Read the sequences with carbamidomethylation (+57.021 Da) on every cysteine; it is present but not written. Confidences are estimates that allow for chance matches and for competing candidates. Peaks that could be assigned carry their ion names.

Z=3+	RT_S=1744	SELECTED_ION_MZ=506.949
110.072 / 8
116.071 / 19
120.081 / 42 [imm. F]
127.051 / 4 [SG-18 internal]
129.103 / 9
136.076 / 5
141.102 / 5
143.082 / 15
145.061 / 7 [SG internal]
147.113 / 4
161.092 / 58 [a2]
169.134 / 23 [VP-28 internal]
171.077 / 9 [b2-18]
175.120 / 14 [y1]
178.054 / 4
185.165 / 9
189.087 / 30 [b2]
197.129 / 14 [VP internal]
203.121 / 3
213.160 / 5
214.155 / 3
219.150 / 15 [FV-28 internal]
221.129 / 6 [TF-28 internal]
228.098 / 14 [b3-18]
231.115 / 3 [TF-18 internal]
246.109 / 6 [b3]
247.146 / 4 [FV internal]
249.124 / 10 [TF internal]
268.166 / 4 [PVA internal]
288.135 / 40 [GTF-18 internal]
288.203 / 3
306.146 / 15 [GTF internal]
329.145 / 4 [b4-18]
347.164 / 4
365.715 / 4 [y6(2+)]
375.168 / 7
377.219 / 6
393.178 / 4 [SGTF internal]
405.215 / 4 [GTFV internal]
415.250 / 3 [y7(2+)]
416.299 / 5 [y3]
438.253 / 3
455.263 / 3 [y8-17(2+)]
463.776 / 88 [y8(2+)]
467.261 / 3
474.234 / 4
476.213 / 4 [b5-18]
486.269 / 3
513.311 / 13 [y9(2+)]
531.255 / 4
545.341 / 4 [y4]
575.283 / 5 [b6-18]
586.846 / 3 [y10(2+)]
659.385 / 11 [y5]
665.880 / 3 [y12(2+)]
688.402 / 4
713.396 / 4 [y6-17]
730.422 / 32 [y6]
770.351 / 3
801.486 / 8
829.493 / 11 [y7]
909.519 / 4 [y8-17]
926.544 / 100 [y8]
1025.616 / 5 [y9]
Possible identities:
* TSGTFVPVANELKR	near certain
Mods: none; Monoisotopic mass: 1517.8202 Da; Intensity explained: 82%; Backbone bonds with an ion: 11 of 13; From protein: Unconventional myosin-Id (MYO1D, O94832); Residues: 837-850; Species: Homo sapiens; Neutral mass: 1517.825 Da

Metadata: Species: Homo sapiens. Sample conditions: strain: HUVEC; material: endothelial cell lysate immunoprecipitate; treatment: VEGF; time: 60 min; method: nanoLC-MS/MS Q Exactive, label-free DDA. The data were collected using HCD fragmentation.